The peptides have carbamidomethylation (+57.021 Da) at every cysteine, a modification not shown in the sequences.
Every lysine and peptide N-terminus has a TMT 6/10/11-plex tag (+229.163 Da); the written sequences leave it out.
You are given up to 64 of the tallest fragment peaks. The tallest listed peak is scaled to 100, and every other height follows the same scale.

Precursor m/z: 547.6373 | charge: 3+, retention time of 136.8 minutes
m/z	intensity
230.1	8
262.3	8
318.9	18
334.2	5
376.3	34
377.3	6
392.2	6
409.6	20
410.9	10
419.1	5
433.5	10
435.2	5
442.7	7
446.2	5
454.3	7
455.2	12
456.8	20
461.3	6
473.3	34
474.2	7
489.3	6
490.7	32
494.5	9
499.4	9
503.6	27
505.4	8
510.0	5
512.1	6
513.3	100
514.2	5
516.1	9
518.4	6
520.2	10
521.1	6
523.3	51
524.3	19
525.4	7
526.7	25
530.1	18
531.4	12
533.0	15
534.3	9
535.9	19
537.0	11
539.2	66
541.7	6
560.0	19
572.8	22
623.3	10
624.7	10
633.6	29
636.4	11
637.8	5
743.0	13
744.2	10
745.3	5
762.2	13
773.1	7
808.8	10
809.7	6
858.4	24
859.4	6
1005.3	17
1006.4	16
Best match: GLVEDDFLM[Oxidation]K
Reliability: 99%
Modified residues: oxidation on M9; Formula: C68[13C]8H123N13[15N]2O22S; Calculated mass: 1639.8897 Da; Error: +0.2 ppm; Intensity explained: 30%; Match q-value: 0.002; Protein's organism: Homo sapiens; Neutral mass: 1639.890 Da; Residues whose order the peaks leave open: G1-V3, E4-D6
Peak annotations: y2++ = 262.3, y3++ = 318.9, y1+ = 376.3, y1+ M+1 = 377.3, y4++ = 392.2, b3+ = 499.4, b7++ = 503.6, y2+ = 523.3, y2+ M+1 = 524.3, precursor-H2O+++ = 541.7, b8++ = 560.0, b9++ = 633.6, y3+ = 636.4, b6+ = 858.4, b6+ M+1 = 859.4, b7+ = 1005.3

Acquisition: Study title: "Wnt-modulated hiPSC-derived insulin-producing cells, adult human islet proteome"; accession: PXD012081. The sample is from Homo sapiens. Conditions of this sample: run type: fraction series; material: hiPSC-derived pancreatic endocrine cells and adult pancreatic islets (mixed in TMT pool); extract: basic pH reversed-phase peptide fraction. Protein cleavage by trypsin. MS instrument: Orbitrap Fusion | fragmentation: CID. Fragment m/z values are accurate only to about 0.5.